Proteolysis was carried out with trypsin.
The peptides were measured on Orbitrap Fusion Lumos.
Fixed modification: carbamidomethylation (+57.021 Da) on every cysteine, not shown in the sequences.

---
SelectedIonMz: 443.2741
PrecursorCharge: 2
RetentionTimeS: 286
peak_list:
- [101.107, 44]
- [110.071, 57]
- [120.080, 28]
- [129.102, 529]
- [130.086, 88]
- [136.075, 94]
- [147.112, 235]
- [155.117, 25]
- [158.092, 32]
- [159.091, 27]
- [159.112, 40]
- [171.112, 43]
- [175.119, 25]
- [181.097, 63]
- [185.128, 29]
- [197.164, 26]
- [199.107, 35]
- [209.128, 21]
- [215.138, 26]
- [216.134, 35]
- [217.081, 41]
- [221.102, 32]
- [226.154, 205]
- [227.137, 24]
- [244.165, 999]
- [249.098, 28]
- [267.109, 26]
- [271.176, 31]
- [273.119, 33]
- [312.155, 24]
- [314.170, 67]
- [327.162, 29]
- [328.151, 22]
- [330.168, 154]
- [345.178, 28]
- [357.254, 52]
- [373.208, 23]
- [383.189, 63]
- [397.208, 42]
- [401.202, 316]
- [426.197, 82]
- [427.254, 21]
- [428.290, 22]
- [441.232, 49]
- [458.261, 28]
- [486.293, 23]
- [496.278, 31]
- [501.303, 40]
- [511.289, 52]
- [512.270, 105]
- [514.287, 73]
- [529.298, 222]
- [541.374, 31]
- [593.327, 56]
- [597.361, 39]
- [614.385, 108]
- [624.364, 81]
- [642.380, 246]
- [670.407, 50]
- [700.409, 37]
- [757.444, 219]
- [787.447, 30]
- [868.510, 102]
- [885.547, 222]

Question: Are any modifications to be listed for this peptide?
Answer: The answer is no.

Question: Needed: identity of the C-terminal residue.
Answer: K, that is, lysine.

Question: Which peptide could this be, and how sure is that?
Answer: KSELAIPK
Probability correct: 99%

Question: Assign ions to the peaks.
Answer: a1 101.107 | y1-H2O 129.102 | y1-NH3 130.086 | y1 147.112 | internal-LA 185.128 | b2-NH3 199.107 | b2 216.134 | internal-SE 217.081 | y2-H2O 226.154 | y2-NH3 227.137 | y2 244.165 | internal-SEL-H2O 312.155 | internal-ELA 314.170 | b3-H2O 327.162 | b3-NH3 328.151 | internal-SEL 330.168 | b3 345.178 | internal-SELA 401.202 | internal-ELAI 427.254 | y4 428.290 | b4-NH3 441.232 | b4 458.261 | a5 501.303 | b5-H2O 511.289 | b5-NH3 512.270 | b5 529.298 | y5 541.374 | a6 614.385 | b6 642.380 | y6 670.407 | y7 757.444

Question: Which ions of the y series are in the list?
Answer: y1, y2, y4, y5, y6 and y7.